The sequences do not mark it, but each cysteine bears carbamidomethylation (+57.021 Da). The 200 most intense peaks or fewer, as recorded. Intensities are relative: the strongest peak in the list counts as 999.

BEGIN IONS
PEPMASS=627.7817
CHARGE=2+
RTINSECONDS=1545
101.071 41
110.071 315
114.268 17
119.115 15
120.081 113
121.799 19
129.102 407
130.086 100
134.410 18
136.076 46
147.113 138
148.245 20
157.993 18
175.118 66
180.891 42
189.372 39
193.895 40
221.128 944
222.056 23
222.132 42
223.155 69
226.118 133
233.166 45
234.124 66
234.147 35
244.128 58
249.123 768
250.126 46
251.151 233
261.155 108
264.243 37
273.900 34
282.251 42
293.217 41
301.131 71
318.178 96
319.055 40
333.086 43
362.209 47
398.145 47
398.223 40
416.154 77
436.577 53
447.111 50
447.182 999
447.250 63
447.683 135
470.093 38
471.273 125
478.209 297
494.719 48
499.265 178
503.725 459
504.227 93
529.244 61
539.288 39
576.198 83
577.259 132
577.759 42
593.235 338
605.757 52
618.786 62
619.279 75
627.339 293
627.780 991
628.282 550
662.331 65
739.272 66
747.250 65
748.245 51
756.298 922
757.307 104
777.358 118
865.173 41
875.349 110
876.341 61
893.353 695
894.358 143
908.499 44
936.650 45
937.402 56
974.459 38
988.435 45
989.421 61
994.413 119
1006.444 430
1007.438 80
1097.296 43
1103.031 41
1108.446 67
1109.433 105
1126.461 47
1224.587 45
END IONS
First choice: TFLHYDCGNK
Estimated probability: 99%
Also possible: none
Modifications: only the fixed ones; Elemental formula: C55H79N15O17S; Mass error: -0.8 ppm; Bond coverage: 9 of 9; Neutral mass: 1253.549 Da; Residues whose order the peaks leave open: none
Interpreted peaks: immonium H at 110.071; immonium F at 120.081; y1-18 at 129.102; y1-17 at 130.086; immonium Y at 136.076; y1 at 147.113; a2 at 221.128; a2 isotope at 222.132; internal LH-28 at 223.155; y2-17 at 244.128; b2 at 249.123; b2 isotope at 250.126; internal LH at 251.151; y2 at 261.155; internal HY at 301.131; y3 at 318.178; internal DCG at 333.086; b3 at 362.209; internal HYD at 416.154; y7^2+ at 447.182; y7^2+ isotope at 447.683; a4 at 471.273; y4 at 478.209; y8-18^2+ at 494.719; b4 at 499.265; y8^2+ at 503.725; y8^2+ isotope at 504.227; internal LHYD at 529.244; y9^2+ at 577.259; y9^2+ isotope at 577.759; y5 at 593.235; prec-18^2+ at 618.786; prec-17^2+ at 619.279; prec^2+ at 627.780; prec^2+ isotope at 628.282; b5 at 662.331; y6-17 at 739.272; y6 at 756.298; y6 isotope at 757.307; b6 at 777.358; y7-18 at 875.349; y7-17 at 876.341; y7 at 893.353; y7 isotope at 894.358; y8-18 at 988.435; y8-17 at 989.421; b8 at 994.413; y8 at 1006.444; b9 at 1108.446

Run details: Recorded for this sample: run type: standard. Fragmentation technique: HCD. No biological sample was used; the peptides were synthesised.